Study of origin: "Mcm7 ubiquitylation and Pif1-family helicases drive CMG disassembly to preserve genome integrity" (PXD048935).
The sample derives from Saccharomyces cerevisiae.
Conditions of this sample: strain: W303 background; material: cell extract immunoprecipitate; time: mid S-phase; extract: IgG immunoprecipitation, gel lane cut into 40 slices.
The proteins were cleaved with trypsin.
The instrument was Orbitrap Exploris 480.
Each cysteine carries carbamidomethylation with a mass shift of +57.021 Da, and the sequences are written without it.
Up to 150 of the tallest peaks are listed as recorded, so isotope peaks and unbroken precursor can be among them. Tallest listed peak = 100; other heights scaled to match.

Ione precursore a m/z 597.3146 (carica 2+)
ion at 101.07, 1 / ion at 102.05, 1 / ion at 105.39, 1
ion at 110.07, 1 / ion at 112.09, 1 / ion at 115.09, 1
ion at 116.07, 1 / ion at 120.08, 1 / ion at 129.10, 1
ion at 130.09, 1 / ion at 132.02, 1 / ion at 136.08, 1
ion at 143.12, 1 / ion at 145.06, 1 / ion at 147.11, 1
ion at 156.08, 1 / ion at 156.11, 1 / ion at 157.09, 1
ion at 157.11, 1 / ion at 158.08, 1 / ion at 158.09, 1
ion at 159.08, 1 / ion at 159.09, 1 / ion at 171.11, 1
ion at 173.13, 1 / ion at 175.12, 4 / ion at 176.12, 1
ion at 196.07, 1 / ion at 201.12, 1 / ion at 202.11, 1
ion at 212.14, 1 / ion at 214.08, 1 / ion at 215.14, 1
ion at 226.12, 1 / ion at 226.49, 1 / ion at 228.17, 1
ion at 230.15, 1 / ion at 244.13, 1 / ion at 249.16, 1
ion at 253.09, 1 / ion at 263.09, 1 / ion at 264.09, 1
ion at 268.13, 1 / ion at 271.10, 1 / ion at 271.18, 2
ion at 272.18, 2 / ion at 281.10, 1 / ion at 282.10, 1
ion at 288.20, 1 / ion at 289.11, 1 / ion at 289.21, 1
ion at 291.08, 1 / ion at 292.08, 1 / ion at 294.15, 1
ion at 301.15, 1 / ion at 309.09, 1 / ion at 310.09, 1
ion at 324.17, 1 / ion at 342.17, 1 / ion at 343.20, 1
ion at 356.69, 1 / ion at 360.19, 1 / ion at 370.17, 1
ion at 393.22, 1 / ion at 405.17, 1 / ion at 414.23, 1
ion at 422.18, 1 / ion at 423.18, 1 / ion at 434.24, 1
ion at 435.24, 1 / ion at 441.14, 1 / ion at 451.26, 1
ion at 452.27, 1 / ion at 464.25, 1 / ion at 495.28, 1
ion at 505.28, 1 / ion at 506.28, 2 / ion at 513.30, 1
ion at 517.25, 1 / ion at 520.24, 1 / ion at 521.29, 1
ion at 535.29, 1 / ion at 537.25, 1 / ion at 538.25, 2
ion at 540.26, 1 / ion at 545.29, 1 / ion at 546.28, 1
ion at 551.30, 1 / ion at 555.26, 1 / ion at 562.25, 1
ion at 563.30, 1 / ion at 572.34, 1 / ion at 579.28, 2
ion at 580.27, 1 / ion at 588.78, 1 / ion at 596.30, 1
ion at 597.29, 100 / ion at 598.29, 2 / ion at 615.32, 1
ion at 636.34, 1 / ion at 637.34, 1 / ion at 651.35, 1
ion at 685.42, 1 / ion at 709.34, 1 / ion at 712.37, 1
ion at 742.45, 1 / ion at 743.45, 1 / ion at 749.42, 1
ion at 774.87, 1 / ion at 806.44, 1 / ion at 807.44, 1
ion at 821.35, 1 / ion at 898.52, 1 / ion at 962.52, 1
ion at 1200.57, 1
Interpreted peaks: {"129.10": "y1-H2O", "130.09": "y1-NH3", "145.06": "b2", "147.11": "y1", "214.08": "b3-H2O", "230.15": "y2-CH4SO", "271.10": "b4-H2O", "289.11": "b4", "294.15": "y2", "370.17": "b5-H2O", "393.22": "y3", "464.25": "y4", "535.29": "y5", "572.34": "y6-CH4SO", "636.34": "y6", "637.34": "y6 isotope", "685.42": "y7-CH4SO", "742.45": "y8-CH4SO", "743.45": "y8-CH4SO isotope", "749.42": "y7", "806.44": "y8", "807.44": "y8 isotope", "962.52": "y10"}
Assignment: GSSGVGLTAAVM(+15.99)K - 90%
Mods: oxidation on M12; Chemical formula: C49H88N14O18S; Calculated monoisotopic mass: 1192.6122 Da; Precursor error: +2.1 ppm; Explained intensity: 5%; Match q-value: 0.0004; From protein: DNA replication licensing factor MCM7 (MCM7, P38132); Position in protein: 487-499; Order not shown by the fragments: G1-S2